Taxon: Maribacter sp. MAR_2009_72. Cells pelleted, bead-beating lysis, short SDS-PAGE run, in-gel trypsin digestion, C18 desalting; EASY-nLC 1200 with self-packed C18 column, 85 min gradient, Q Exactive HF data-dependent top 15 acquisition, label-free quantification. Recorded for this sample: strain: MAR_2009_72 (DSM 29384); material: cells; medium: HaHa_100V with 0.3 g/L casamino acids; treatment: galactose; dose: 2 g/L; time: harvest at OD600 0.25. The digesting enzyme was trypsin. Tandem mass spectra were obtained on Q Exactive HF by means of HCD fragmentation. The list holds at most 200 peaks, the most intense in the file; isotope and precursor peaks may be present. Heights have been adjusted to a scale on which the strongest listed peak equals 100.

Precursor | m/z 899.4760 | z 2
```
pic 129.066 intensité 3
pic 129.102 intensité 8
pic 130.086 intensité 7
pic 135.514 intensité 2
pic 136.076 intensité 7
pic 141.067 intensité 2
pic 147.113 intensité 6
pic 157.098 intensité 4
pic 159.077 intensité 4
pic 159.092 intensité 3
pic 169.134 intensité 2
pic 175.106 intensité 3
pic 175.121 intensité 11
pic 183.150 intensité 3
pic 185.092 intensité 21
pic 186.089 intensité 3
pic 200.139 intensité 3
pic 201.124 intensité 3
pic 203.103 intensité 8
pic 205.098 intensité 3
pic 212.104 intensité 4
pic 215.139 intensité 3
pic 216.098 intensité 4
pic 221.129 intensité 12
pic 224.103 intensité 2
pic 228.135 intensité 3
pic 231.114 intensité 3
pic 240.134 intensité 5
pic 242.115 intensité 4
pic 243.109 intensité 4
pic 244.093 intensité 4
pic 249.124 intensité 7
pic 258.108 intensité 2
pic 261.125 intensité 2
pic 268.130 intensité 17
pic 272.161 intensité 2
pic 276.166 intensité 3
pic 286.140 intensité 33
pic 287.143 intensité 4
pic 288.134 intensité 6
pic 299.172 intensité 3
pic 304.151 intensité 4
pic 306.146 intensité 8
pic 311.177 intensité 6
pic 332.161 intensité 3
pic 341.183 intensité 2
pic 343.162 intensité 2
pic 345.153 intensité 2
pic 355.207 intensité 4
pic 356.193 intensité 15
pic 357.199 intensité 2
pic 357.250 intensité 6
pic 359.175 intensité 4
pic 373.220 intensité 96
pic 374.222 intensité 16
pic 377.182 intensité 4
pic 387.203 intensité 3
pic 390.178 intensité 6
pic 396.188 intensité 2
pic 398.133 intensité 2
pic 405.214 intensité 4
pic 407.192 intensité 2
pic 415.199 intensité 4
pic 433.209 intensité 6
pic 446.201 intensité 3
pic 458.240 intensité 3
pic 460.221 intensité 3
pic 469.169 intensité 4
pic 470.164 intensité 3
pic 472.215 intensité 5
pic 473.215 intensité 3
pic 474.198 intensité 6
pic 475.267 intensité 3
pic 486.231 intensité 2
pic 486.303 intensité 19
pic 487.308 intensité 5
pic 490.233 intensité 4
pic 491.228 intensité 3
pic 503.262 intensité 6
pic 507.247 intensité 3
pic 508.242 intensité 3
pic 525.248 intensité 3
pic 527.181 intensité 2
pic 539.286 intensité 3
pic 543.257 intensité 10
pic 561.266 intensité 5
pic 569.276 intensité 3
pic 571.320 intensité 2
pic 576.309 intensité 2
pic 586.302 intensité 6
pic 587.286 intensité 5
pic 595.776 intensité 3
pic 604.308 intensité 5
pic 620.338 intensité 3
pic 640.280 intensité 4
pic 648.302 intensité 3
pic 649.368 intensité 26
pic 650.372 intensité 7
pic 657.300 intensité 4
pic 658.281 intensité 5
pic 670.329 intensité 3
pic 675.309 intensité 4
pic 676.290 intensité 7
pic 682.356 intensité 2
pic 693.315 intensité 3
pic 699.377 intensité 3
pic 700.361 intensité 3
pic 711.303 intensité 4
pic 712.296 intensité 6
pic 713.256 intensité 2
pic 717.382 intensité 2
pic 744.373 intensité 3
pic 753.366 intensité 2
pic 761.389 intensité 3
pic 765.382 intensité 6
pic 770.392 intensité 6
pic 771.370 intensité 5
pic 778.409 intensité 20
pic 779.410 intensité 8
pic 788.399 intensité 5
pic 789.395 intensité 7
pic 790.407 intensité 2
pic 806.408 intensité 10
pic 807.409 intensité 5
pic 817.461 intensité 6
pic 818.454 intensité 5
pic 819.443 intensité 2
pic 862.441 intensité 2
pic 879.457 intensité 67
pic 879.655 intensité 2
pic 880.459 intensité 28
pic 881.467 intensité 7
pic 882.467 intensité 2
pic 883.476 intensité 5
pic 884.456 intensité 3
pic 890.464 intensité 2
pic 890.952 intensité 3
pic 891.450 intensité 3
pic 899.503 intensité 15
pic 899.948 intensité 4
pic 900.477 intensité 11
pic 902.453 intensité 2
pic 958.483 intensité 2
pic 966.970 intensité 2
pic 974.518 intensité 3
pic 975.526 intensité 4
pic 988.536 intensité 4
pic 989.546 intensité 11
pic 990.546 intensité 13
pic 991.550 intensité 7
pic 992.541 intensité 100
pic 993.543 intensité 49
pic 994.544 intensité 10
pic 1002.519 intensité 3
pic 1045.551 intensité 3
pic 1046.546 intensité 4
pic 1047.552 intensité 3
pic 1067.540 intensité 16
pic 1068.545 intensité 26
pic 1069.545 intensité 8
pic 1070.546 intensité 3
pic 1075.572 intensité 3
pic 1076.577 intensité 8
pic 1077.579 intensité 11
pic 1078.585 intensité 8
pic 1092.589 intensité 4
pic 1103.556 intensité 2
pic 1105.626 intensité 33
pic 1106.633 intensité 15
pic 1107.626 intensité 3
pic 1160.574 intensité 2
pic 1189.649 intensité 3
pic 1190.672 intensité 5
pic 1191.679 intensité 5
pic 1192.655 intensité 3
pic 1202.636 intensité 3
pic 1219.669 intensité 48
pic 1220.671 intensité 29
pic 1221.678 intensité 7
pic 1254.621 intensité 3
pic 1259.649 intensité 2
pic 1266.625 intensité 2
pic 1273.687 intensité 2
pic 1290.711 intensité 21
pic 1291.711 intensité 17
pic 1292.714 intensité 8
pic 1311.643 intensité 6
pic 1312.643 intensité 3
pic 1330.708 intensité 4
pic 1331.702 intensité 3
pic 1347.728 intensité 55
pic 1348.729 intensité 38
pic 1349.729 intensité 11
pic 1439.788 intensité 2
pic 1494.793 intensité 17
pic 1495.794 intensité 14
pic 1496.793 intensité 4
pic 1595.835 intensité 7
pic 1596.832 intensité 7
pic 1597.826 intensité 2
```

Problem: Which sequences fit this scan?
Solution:
- TTTFGANIITEYIPTR: high

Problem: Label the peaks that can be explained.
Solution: 129.07 internal GA, 136.08 Imm-Y, 175.11 a2, 175.12 y1, 185.09 b2-H2O, 186.09 internal AN, 200.14 internal NI-CO, 203.10 b2, 205.10 internal FG, 215.14 internal IT, 221.13 internal TF-CO, 228.14 internal NI, 231.11 internal TF-H2O, 243.11 internal GAN, 249.12 internal TF, 276.17 y2, 286.14 b3-H2O, 287.14 b3-H2O isotope, 288.13 internal TFG-H2O, 299.17 internal ANI, 304.15 b3, 306.15 internal TFG, 355.21 y3-H2O, 356.19 y3-NH3, 357.20 y3-NH3 isotope, 373.22 y3, 374.22 y3 isotope, 377.18 internal TFGA, 390.18 internal FGAN, 407.19 internal TTFG, 433.21 b4-H2O, 486.30 y4, 487.31 y4 isotope, 490.23 b5-H2O, 507.25 internal ITEY, 508.24 b5, 561.27 b6-H2O, 649.37 y5, 650.37 y5 isotope, 675.31 b7-H2O, 676.29 b7-NH3, 693.32 b7, 761.39 y6-NH3, 778.41 y6, 779.41 y6 isotope, 788.40 b8-H2O, 806.41 b8, 807.41 b8 isotope, 862.44 y7-NH3, 879.46 y7, 880.46 y7 isotope, 881.47 y7 2nd isotope, 882.47 y7 3rd isotope, 890.46 precursor-H2O++, 890.95 precursor-NH3++, 891.45 precursor-NH3++ isotope, 902.45 b9-NH3, 975.53 y8-NH3, 992.54 y8, 993.54 y8 isotope, 994.54 y8 2nd isotope, 1002.52 b10-H2O, 1105.63 y9, 1106.63 y9 isotope, 1202.64 y10-NH3, 1219.67 y10, 1220.67 y10 isotope, 1221.68 y10 2nd isotope, 1273.69 y11-NH3, 1290.71 y11, 1291.71 y11 isotope, 1292.71 y11 2nd isotope, 1330.71 y12-NH3, 1331.70 y12-NH3 isotope, 1347.73 y12, 1348.73 y12 isotope, 1349.73 y12 2nd isotope, 1494.79 y13, 1495.79 y13 isotope, 1496.79 y13 2nd isotope, 1595.84 y14, 1596.83 y14 isotope, 1597.83 y14 2nd isotope

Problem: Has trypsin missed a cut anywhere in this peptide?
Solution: Missed sites: 0.

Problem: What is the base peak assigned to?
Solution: The m/z 992.541 peak is y8, meaning the last 8 residues (ITEYIPTR), charge 1+.